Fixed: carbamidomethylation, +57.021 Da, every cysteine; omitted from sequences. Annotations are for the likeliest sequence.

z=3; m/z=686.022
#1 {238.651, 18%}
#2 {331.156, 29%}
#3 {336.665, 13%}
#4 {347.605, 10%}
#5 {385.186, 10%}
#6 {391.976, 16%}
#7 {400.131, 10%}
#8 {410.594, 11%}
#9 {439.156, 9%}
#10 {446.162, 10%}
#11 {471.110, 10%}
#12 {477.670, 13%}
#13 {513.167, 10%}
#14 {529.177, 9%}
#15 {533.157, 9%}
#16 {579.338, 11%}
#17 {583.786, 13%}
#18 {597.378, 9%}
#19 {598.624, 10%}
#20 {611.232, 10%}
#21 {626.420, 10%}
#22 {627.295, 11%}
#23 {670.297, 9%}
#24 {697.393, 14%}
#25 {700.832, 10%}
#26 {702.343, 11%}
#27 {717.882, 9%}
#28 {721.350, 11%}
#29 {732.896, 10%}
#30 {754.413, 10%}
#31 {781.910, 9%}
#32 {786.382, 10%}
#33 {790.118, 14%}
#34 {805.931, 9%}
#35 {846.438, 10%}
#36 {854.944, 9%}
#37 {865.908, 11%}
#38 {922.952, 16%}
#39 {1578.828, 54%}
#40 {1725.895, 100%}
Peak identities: [(331.156, "y3"), (865.908, "y17++"), (732.896, "b15++"), (1578.828, "b16"), (1725.895, "b17"), (854.944, "b17-NH3++")]
Putative peptide: VLLSVLGNHQGAGFANFPSQ (confidence 0.55)
Precursor neutral mass: 2055.044 Da

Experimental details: The sample was digested using trypsin. Instrument: timsTOF Pro, CID.